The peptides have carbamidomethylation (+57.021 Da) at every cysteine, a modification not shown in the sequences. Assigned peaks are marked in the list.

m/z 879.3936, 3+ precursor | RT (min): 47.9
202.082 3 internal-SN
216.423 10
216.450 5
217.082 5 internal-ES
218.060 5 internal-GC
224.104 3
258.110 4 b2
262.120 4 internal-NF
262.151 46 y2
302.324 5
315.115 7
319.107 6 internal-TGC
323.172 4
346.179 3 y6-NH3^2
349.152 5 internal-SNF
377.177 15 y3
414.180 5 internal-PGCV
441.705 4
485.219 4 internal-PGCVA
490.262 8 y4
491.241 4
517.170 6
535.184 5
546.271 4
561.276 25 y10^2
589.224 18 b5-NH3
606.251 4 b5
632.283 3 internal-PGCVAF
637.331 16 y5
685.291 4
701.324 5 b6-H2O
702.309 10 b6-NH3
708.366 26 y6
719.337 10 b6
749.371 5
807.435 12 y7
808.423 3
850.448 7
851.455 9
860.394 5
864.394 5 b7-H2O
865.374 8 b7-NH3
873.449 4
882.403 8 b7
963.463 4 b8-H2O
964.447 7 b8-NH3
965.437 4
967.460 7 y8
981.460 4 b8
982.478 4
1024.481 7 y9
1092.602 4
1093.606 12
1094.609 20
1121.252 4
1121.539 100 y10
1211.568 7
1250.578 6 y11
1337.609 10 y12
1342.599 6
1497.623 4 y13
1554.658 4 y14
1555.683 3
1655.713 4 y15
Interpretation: QESNFLYVTGCSEPGCVAFIDSR (99%)
Mass error: -3.5 ppm
Matched intensity: 73%
Backbone bonds with an ion: 18 of 22
Neutral mass: 2635.159 Da
Order not shown by the fragments: Q1-E2, S3-F5, S22-R23

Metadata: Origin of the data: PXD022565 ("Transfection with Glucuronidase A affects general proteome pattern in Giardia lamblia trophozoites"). Source organism: Giardia duodenalis assemblage B. The sample: strain: WBC6; material: trophozoites; genotype: wild type (untransfected); medium: modified TYI-S-33. Peptides were generated by digestion with trypsin. The instrument in this experiment was Q Exactive HF; ions were fragmented by HCD.